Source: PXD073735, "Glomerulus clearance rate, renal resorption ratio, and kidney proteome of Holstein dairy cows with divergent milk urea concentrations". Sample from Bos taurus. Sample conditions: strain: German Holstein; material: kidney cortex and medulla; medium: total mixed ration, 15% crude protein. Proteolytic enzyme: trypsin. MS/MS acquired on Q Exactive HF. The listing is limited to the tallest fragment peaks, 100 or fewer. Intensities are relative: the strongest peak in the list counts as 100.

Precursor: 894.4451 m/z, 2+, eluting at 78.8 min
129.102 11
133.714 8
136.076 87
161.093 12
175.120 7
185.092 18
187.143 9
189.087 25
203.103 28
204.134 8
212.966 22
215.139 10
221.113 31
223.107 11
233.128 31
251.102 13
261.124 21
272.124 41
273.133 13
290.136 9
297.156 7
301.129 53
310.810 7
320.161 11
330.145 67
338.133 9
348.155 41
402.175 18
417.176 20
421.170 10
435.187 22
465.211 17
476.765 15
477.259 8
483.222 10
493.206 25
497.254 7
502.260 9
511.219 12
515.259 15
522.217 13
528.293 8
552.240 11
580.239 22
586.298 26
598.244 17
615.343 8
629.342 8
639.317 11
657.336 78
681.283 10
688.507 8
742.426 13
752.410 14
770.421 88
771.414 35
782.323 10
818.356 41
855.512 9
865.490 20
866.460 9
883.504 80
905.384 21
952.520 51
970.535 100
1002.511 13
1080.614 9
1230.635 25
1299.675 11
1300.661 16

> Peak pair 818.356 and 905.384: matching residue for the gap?
The gap comes to 87.028. The residue that fits is serine (S), residue mass 87.032.

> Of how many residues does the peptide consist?
16 residues.

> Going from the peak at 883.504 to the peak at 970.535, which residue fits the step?
Delta = 87.031; match: serine (S) (residue mass 87.032).

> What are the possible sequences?
HYTIAALLSPYSYSTT (confidence 99%)

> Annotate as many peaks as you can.
970.535 (b9), 770.421 (b7), 136.076 (imm(Y)), 883.504 (b8), 657.336 (b6), 330.145 (internal SPY-H2O), 301.129 (b2), 952.520 (b9-H2O), 348.155 (internal SPY), 818.356 (y7), 233.128 (internal PY-CO), 221.113 (y2), 203.103 (y2-H2O), 586.298 (b5), 189.087 (internal ST), 435.187 (internal SPYS), 905.384 (y8), 261.124 (internal PY), 865.490 (b8-H2O), 185.092 (internal SP), 402.175 (b3), 476.765 (b9-H2O 2+), 515.259 (b4), 752.410 (b7-H2O), 251.102 (internal YS), 742.426 (a7), 273.133 (a2), 161.093 (internal ST-CO), 511.219 (internal PYSY), 1299.675 (b12-H2O), 223.107 (internal YS-CO), 639.317 (b6-H2O), 215.139 (internal TI), 855.512 (a8), 290.136 (y3-H2O), 338.133 (internal SYS), 187.143 (internal TI-CO), 629.342 (a6), 497.254 (b4-H2O)

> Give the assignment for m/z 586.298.
The peak at m/z 586.298 is b5: the first 5 residues (HYTIA), charge 1+.

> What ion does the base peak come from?
m/z 970.535 = b9; the first 9 residues (HYTIAALLS), charge 1+.